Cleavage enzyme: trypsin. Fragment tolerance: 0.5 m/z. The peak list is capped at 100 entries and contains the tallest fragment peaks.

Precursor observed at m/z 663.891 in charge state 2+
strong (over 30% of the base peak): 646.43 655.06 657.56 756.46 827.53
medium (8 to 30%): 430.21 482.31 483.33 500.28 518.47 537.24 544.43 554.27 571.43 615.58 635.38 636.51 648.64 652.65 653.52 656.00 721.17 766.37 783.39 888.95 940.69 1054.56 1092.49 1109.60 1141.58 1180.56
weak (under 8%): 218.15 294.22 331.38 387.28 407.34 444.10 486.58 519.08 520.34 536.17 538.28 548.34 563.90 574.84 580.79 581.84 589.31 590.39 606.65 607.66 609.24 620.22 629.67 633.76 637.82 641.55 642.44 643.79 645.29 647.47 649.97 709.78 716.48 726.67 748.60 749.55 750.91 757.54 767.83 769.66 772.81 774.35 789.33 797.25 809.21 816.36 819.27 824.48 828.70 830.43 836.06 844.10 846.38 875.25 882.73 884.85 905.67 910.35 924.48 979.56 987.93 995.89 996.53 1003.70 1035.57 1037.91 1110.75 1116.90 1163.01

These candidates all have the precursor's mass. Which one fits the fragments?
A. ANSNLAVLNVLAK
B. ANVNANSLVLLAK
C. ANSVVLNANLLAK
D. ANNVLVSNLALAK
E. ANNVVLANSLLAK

A.

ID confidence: 0.99
Peak labels:
218.15,y2
331.38,y3
387.28,b4
430.21,y4
482.31,b5-H2O
483.33,b5-NH3
500.28,b5
544.43,y5
554.27,b6-NH3
571.43,b6 or y11^2
655.06,parent-H2O^2
657.56,y6
756.46,y7
757.54,y7+i
766.37,b8-NH3
783.39,b8
827.53,y8
828.70,y8+i
940.69,y9
979.56,b10-NH3
996.53,b10
1054.56,y10
1092.49,b11-NH3
1109.60,b11
1110.75,b11+i
1141.58,y11
1180.56,b12